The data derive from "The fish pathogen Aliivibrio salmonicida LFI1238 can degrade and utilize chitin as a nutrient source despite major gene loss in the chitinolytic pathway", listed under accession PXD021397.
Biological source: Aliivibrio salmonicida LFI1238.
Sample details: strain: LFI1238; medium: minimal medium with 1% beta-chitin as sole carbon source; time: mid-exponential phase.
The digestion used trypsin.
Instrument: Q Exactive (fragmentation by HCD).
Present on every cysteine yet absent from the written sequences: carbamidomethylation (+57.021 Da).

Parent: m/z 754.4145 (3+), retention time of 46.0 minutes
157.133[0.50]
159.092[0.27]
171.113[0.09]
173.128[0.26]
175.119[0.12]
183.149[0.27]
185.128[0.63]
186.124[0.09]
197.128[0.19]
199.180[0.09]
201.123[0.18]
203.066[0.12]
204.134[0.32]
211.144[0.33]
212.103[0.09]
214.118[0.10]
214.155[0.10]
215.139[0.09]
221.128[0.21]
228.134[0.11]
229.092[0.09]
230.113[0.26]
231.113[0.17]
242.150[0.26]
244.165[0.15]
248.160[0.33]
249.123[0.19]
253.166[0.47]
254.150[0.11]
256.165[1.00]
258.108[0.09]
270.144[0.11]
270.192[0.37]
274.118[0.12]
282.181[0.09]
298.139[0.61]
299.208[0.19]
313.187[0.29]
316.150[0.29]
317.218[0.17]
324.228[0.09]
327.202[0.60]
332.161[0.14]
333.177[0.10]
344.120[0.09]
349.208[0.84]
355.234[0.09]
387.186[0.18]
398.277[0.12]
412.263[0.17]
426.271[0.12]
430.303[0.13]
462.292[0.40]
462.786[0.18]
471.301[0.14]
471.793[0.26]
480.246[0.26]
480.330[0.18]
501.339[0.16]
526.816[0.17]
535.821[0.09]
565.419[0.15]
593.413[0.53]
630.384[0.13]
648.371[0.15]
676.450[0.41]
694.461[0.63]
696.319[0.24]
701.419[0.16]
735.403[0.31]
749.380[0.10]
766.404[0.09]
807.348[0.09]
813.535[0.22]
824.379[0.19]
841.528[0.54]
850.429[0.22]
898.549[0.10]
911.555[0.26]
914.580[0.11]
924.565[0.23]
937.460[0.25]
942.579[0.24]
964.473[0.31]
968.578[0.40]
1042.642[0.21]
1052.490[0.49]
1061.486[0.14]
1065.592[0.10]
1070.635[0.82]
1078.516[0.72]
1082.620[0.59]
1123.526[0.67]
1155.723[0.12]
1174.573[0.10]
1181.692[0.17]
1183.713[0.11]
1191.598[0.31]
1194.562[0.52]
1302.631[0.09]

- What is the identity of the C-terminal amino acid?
  Lysine (K).

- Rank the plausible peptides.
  {"IRPLLTFTQINNDSWITTK": "99%"}

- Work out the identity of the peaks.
  y3 349.208, b9 1070.635, y9 1078.516, b6 694.461, b7 841.528, b5 593.413, b2-NH3 253.166, b6-H2O 676.450, y4 462.292, b2 270.192, y2 248.160, y6 735.403, y10 1191.598, y8 964.473, W immonium 159.092, b8++ 471.793, b8 942.579, b8-H2O 924.565, y7 850.429, a7 813.535, a9 1042.642, b8-H2O++ 462.786, b4 480.330, b7-H2O++ 412.263, b9-H2O++ 526.816, y5 648.371, a5 565.419, y9-NH3 1061.486, b3-H2O++ 175.119, a10 1155.723, b10 1183.713, a8 914.580, y10-NH3 1174.573, internal NND 344.120, y11-NH3 1302.631, internal PLL 324.228, b9++ 535.821
Probable second peptide in the scan: AIAAVNGPIAEALIGK [z=2] - b2 185.128, y2 204.134, b3 256.165, y3 317.218, b4 327.202, b5 426.271, y4 430.303, y5 501.339, y6 630.384, y7 701.419, y9 911.555, y10 968.578, y11 1082.620, y12 1181.692